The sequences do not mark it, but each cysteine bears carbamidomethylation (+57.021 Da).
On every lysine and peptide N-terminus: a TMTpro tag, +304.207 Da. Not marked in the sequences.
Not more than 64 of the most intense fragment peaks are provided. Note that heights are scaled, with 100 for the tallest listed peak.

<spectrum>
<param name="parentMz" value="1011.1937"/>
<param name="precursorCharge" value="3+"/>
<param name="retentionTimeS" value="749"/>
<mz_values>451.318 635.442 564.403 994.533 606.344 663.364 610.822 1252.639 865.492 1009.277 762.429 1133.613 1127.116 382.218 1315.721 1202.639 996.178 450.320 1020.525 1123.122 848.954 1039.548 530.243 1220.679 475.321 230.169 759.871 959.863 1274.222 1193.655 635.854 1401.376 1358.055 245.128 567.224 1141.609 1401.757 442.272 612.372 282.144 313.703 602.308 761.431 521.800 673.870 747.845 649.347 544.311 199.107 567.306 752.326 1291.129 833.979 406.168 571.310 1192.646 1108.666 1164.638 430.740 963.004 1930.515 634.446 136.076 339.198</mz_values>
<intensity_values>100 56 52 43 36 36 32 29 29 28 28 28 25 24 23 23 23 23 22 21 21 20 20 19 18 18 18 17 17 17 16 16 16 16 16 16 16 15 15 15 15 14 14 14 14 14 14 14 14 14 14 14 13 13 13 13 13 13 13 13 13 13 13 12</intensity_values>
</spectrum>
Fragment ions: y1 (451.318) | y2 (564.403) | y3 (635.442) | y5 (865.492) | y6 (994.533) | y7 (1141.609) | y7 2+ (571.310) | b3 (606.344) | b4 (663.364) | b5 (762.429) | b8 (1020.525) | b9 (1133.613) | y8-H2O (1252.639) | b10-H2O (1202.639) | b11-H2O (1315.721)
Proposed peptides:
* DSVGVSGNLSLPTTEEFEDDAIK: 99%
Molecular formula: C119[13C]14H213N27[15N]4O48
Monoisotopic mass: 3030.5530 Da
Explained intensity: 40%
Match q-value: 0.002
Protein: Caspase-1 (CASP1, P29466)

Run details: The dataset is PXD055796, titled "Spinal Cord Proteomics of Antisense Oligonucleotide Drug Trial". The sample is from Homo sapiens. Recorded for this sample: run type: fraction series; material: spinal cord tissue; extract: high-pH reversed-phase peptide fraction; fraction: 55. Peptides were produced with trypsin as the protease. Fragmentation: HCD; instrument: Orbitrap Astral.